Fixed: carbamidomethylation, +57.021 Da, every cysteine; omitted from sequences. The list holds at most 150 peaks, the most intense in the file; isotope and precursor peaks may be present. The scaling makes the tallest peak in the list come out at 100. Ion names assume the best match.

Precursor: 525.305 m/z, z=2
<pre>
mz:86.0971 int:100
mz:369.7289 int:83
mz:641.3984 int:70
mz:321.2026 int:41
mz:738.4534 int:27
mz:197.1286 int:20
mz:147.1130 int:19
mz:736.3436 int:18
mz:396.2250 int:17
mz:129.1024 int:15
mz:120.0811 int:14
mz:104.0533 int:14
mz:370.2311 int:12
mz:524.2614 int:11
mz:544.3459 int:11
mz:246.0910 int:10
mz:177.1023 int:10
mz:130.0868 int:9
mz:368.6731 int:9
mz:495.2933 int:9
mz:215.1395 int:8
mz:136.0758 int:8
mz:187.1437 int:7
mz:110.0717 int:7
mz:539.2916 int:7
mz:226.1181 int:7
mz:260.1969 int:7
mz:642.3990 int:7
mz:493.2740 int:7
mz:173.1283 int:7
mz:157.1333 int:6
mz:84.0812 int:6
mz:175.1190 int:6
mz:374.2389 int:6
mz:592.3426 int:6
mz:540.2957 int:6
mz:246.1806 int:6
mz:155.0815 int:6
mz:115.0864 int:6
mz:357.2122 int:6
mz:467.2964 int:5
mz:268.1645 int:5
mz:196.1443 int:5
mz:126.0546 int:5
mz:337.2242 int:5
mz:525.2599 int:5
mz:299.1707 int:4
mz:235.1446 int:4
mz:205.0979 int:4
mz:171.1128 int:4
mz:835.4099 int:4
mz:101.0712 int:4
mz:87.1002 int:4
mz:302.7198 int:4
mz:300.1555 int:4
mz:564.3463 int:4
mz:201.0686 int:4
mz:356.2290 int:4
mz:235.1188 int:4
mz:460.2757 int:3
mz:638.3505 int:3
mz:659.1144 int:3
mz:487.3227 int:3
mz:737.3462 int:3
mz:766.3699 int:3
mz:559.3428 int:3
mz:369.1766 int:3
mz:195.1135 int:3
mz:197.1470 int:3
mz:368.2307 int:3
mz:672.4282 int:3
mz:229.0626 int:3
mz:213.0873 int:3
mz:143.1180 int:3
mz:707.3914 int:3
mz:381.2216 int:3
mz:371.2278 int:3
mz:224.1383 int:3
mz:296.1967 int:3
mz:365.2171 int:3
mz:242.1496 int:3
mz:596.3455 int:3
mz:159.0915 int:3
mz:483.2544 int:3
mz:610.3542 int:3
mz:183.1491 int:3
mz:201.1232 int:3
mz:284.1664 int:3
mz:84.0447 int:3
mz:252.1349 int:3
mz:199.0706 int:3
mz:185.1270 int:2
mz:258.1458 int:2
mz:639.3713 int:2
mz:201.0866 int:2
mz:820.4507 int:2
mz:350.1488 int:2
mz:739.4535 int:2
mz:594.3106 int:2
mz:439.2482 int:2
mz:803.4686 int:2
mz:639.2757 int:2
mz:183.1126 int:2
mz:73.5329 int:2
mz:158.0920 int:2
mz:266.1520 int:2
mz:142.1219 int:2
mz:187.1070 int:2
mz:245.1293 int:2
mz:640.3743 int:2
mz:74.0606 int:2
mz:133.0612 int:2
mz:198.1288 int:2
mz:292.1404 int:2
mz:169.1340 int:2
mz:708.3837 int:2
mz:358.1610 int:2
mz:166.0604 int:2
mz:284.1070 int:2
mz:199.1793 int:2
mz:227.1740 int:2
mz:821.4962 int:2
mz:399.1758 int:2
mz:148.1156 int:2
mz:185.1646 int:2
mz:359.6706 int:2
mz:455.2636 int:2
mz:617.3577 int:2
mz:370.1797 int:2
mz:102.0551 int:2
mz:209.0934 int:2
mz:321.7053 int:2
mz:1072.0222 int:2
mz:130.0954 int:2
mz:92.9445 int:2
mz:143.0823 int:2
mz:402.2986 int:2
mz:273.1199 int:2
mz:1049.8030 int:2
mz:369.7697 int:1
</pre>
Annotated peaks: 147.1130 y1, 246.1806 y2, 374.2389 y3, 487.3227 y4, 544.3459 y5, 641.3984 y6, 321.2026 y6(2+), 738.4534 y7, 369.7289 y7(2+), 199.0706 b2, 129.1024 y1-H2O, 130.0868 y1-NH3, 356.2290 y3-H2O, 357.2122 y3-NH3, 84.0447 a1, 143.1180 int(GI-CO), 155.0815 int(PG), 171.1128 int(GI), 173.1283 int(SL-CO), 183.1126 int(SL-H2O), 195.1135 int(PP), 201.1232 int(SL), 242.1496 int(IQ), 252.1349 int(PPG), 268.1645 int(PGI), 299.1707 int(GIQ), 365.2171 int(LPPG), 396.2250 int(PGIQ), 493.2740 int(PPGIQ), 495.2933 int(PGIQV), 592.3426 int(PPGIQV), 84.0812 K-NH3 immonium, 86.0971 L/I immonium, 101.0712 Q immonium, 87.1002 L/I immonium isotope, 148.1156 y1 isotope, 321.7053 y6(2+) isotope, 370.2311 y7(2+) isotope, 642.3990 y6 isotope, 739.4535 y7 isotope
Best candidate: (pyro)-QSLPPGIQVK
Confidence: 0.99
Modified residues: cyclisation to pyroglutamate on the N-terminus
Chemical formula: C48H80N12O14
Matched intensity: 57%
Cleavages seen: 8 of 9
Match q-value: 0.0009
Source protein: Large ribosomal subunit protein eL38 (rpl-38, O17570)
Protein positions: 58-67
Measured neutral mass: 1048.595 Da
Residues whose order the peaks leave open: Q1-S2

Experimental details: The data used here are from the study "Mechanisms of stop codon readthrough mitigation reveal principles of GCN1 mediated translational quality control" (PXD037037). The study covers Caenorhabditis elegans and Homo sapiens. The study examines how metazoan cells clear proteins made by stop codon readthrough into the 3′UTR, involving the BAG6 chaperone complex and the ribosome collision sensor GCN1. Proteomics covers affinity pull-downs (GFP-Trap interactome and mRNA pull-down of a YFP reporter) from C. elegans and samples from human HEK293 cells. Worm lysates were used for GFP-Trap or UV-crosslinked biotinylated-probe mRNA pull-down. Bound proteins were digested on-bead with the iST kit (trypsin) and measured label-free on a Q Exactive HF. Cleaved with trypsin. Instrument used: Q Exactive HF. Fragmentation used: HCD.